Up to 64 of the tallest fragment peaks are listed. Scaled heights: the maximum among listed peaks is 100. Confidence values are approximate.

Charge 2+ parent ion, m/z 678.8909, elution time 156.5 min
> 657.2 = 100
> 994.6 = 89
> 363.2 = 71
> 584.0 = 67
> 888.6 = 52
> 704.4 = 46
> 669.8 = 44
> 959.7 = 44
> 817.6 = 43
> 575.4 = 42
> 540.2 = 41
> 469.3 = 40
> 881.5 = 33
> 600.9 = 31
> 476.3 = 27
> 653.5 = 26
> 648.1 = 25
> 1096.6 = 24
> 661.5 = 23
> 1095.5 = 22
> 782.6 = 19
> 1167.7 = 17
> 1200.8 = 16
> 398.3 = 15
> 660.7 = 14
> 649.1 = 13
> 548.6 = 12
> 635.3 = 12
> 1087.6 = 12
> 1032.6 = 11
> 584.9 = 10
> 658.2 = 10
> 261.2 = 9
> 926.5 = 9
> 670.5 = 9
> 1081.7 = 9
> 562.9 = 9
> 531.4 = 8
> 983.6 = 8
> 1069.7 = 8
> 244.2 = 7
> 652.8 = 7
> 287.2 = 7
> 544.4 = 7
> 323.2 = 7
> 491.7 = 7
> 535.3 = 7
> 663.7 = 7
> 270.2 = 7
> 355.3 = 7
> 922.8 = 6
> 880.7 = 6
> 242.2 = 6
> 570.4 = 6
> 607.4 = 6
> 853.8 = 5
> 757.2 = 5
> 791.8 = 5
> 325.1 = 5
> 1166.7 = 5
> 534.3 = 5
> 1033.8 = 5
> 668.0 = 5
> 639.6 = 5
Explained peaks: {"y3 +SEK": 363.2, "y4 +I": 476.3, "y5 +V": 575.4, "y6 +E": 704.4, "y7 +I": 817.6, "y8 +A": 888.6, "y9 +A": 959.7, "y10 +Q": 1087.6, "y10 2+": 544.4, "y11 +L": 1200.8, "y11 2+": 600.9, "b2 +[+43.0058]-IL": 270.2, "b3 +Q": 398.3, "b4 +A": 469.3, "b5 +A": 540.2, "b6 +I": 653.5, "b7 +E": 782.6, "b8 +V": 881.5, "b9 +I": 994.6, "b10 +S": 1081.7, "y10-H2O": 1069.7, "a2": 242.2, "p-H2O 2+": 669.8}
Sequences that fit:
* [+43.0058]-ILQAAIEVISEK [fairly confident]
Chemical formula: C60H105N15O20; Calculated monoisotopic mass: 1355.7660 Da; Precursor error: +0.9 ppm; Share of listed intensity explained: 57%; Backbone bonds with an ion: 10 of 11; Protein match: Uncharacterized HTH-type transcriptional regulator YvdT (yvdT, O07001); Position in protein: 12-23; Species: Bacillus subtilis; Observed mass: 1355.767 Da

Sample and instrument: Taxon: Bacillus subtilis subsp. subtilis str. 168. Sample details: strain: 168 trp+; material: cells; extract: Lys-C digest; method: LTQ Orbitrap Elite, CID. Tandem mass spectra were obtained by CID. The fragment scans are low resolution (about ±0.5 m/z).